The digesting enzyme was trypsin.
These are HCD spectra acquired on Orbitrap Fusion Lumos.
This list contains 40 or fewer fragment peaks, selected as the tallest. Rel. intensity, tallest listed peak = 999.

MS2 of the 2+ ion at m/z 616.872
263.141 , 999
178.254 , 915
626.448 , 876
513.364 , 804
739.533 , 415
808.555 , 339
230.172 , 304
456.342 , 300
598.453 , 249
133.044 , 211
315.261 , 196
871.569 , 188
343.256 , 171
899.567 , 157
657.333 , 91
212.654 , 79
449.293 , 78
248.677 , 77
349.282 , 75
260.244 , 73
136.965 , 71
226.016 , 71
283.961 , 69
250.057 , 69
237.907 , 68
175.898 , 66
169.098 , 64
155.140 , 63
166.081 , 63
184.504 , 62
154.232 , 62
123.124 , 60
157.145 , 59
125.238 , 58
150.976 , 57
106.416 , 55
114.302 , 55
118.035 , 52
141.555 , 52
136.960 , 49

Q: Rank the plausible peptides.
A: [TMT6plex]-ILGILC[Carbamidomethyl]APF, confident

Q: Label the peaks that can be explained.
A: 133.044 is imm C(cam), 169.098 is int(AP), 230.172 is tag ion, 263.141 is y2, 315.261 is a1, 343.256 is b1, 456.342 is b2, 513.364 is b3, 598.453 is a4, 626.448 is b4, 739.533 is b5, 871.569 is a6, 899.567 is b6

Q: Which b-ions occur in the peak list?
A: b1, b2, b3, b4, b5 and b6.